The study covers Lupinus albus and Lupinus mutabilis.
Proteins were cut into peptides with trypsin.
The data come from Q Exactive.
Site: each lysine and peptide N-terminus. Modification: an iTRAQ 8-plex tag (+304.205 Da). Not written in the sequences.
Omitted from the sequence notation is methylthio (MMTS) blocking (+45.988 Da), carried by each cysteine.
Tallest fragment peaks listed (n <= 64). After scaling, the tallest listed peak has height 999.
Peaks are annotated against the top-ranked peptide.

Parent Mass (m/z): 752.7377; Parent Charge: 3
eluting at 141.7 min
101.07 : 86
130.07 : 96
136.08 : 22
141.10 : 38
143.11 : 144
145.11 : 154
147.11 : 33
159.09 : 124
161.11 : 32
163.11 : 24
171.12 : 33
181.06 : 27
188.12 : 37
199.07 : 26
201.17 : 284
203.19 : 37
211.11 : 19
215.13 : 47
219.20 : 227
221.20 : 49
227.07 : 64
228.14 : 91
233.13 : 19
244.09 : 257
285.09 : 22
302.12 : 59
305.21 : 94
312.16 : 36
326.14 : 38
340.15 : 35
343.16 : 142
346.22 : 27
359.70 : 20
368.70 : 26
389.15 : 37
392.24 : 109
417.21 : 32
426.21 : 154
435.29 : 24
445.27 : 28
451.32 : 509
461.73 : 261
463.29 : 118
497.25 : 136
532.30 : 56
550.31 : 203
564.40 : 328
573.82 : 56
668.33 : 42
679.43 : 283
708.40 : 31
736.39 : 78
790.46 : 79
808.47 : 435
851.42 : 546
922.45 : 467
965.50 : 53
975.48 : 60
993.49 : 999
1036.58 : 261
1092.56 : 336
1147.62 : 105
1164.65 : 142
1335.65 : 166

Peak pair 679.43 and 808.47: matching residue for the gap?
Subtraction gives 129.04, which matches the residue mass of glutamate (E) (129.04).

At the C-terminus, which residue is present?
Lysine, symbol K.

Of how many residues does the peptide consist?
Peptide length = 15 residues.

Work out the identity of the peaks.
159.09: imm. W; 228.14: int VQ; 244.09: int QD; 302.12: int WD; 305.21: intact tag; 343.16: int VQD; 389.15: int SWD; 392.24: b1; 435.29: a2; 445.27: b2-H2O; 451.32: y1; 463.29: b2; 532.30: b3-H2O; 550.31: b3; 564.40: y2; 573.82: y7-H2O(2+); 679.43: y3; 708.40: a4; 736.39: b4; 790.46: y4-H2O; 808.47: y4; 851.42: b5; 922.45: b6; 965.50: a7; 975.48: b7-H2O; 993.49: b7; 1036.58: y6; 1092.56: b8; 1147.62: y7-NH3; 1164.65: y7; 1335.65: b10

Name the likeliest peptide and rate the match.
SASWDAAVQDIEDLK
Confidence: confident

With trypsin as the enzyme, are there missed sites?
Missed sites: 0.

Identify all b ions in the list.
b1, b2, b3, b4, b5, b6, b7, b8 and b10.

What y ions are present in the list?
y1, y2, y3, y4, y6 and y7.